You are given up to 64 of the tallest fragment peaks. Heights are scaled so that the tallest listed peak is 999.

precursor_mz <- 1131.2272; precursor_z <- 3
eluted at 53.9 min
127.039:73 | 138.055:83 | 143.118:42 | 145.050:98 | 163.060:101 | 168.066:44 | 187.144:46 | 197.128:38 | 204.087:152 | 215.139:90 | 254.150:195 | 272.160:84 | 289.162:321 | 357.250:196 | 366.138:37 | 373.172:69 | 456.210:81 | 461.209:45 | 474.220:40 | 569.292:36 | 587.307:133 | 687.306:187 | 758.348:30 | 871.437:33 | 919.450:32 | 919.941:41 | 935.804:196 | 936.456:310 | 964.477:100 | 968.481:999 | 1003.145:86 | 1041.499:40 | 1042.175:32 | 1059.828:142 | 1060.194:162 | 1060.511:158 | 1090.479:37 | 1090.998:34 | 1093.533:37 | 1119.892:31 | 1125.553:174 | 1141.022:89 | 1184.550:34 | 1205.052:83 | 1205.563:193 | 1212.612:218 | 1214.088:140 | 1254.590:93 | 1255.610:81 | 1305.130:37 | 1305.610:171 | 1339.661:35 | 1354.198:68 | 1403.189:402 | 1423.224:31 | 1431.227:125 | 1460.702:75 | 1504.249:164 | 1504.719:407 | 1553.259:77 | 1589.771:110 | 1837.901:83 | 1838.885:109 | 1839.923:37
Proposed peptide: LTGISDPVTVKTSGSRFGSWMTDPLAPEGDNR - 99%
Mass error: +2.5 ppm
Matched intensity: 49%
Cleavages seen: 17 of 31
Protein match: Noelin (OLFM1, Q99784)
Precursor neutral mass: 3390.660 Da
Order taken from the database: I4-S5, P7-V8, S13-M21, T22-D23, P27-E28, G29-D30, N31-R32
Peak labels:
127.039:73 = ? | 138.055:83 = ? | 143.118:42 = ? | 145.050:98 = ? | 163.060:101 = ? | 168.066:44 = ? | 187.144:46 = a2 | 197.128:38 = b2-H2O | 204.087:152 = ? | 215.139:90 = b2 | 254.150:195 = b3-H2O | 272.160:84 = b3 | 289.162:321 = y2 | 357.250:196 = ? | 366.138:37 = ? | 373.172:69 = int(GISD) | 456.210:81 = ? | 461.209:45 = y4 | 474.220:40 = ? | 569.292:36 = b6-H2O | 587.307:133 = b6 | 687.306:187 = y6 | 758.348:30 = y7 | 871.437:33 = y8 | 919.450:32 = ? | 919.941:41 = ? | 935.804:196 = ? | 936.456:310 = ? | 964.477:100 = ? | 968.481:999 = y9 | 1003.145:86 = ? | 1041.499:40 = ? | 1042.175:32 = ? | 1059.828:142 = ? | 1060.194:162 = ? | 1060.511:158 = ? | 1090.479:37 = y20 2+ | 1090.998:34 = ? | 1093.533:37 = y31 3+ | 1119.892:31 = ? | 1125.553:174 = precursor-NH3 3+ | 1141.022:89 = y21 2+ | 1184.550:34 = y11 | 1205.052:83 = y22 2+ | 1205.563:193 = y22 2+ 13C | 1212.612:218 = b23 2+ | 1214.088:140 = ? | 1254.590:93 = y23 2+ | 1255.610:81 = ? | 1305.130:37 = y24 2+ | 1305.610:171 = ? | 1339.661:35 = ? | 1354.198:68 = ? | 1403.189:402 = y26 2+ | 1423.224:31 = ? | 1431.227:125 = ? | 1460.702:75 = y27 2+ | 1504.249:164 = ? | 1504.719:407 = ? | 1553.259:77 = ? | 1589.771:110 = ? | 1837.901:83 = ? | 1838.885:109 = ? | 1839.923:37 = ?

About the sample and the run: The material is from Homo sapiens. Proteolysis: trypsin. MS2 fragmentation method: HCD.